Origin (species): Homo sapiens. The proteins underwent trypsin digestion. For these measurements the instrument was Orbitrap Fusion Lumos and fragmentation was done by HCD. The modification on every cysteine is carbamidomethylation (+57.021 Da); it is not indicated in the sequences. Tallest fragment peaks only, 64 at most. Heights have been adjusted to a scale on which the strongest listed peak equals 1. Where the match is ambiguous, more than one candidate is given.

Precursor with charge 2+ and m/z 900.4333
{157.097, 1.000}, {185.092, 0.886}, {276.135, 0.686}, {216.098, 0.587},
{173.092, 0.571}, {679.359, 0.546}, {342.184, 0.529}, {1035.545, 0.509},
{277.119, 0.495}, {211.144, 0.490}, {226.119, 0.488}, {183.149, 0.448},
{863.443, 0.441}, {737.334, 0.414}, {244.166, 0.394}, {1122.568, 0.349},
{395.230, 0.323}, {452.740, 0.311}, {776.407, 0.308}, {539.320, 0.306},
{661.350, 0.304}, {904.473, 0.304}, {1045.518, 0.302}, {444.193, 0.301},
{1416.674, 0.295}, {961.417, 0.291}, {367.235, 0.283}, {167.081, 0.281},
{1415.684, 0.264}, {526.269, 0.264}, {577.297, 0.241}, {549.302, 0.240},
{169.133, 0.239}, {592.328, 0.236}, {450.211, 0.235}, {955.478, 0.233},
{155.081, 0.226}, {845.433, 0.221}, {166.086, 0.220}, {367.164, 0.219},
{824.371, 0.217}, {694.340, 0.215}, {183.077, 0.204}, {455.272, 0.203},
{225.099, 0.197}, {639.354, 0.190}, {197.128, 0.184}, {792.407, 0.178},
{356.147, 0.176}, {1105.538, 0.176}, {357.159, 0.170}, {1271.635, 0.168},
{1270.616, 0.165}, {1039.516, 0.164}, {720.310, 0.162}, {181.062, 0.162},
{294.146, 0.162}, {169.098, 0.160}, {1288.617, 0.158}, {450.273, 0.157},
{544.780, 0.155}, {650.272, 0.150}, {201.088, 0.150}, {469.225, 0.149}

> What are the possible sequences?
EAPSPLMIHSPQMSQF - strong, 90%

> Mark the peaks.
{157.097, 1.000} n/a, {185.092, 0.886} n/a, {276.135, 0.686} y2-H2O+, {216.098, 0.587} n/a,
{173.092, 0.571} a2+, {679.359, 0.546} int(PLMIHS), {342.184, 0.529} int(PLM), {1035.545, 0.509} n/a,
{277.119, 0.495} y2-NH3+, {211.144, 0.490} n/a, {226.119, 0.488} n/a, {183.149, 0.448} n/a,
{863.443, 0.441} n/a, {737.334, 0.414} y6+, {244.166, 0.394} n/a, {1122.568, 0.349} n/a,
{395.230, 0.323} int(PSPL), {452.740, 0.311} n/a, {776.407, 0.308} n/a, {539.320, 0.306} n/a,
{661.350, 0.304} n/a, {904.473, 0.304} n/a, {1045.518, 0.302} b10-H2O+, {444.193, 0.301} int(SPQM),
{1416.674, 0.295} n/a, {961.417, 0.291} y8+, {367.235, 0.283} n/a, {167.081, 0.281} n/a,
{1415.684, 0.264} y12+, {526.269, 0.264} int(PSPLM), {577.297, 0.241} b6-H2O+, {549.302, 0.240} n/a,
{169.133, 0.239} n/a, {592.328, 0.236} int(PLMIH), {450.211, 0.235} int(HSPQ), {955.478, 0.233} n/a,
{155.081, 0.226} n/a, {845.433, 0.221} n/a, {166.086, 0.220} y1+, {367.164, 0.219} b4-H2O+,
{824.371, 0.217} y7+, {694.340, 0.215} n/a, {183.077, 0.204} b2-H2O+, {455.272, 0.203} int(PLMI),
{225.099, 0.197} n/a, {639.354, 0.190} int(PSPLMI), {197.128, 0.184} n/a, {792.407, 0.178} n/a,
{356.147, 0.176} n/a, {1105.538, 0.176} n/a, {357.159, 0.170} int(PQM), {1271.635, 0.168} n/a,
{1270.616, 0.165} b12-H2O+, {1039.516, 0.164} n/a, {720.310, 0.162} y6-NH3+, {181.062, 0.162} n/a,
{294.146, 0.162} y2+, {169.098, 0.160} n/a, {1288.617, 0.158} b12+, {450.273, 0.157} n/a,
{544.780, 0.155} n/a, {650.272, 0.150} n/a, {201.088, 0.150} b2+, {469.225, 0.149} int(MIHS)

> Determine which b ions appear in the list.
b2 and b12.

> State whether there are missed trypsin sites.
None.

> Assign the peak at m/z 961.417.
The ion at m/z 961.417 is y8+, corresponding to the last 8 residues (HSPQMSQF), charge 1+.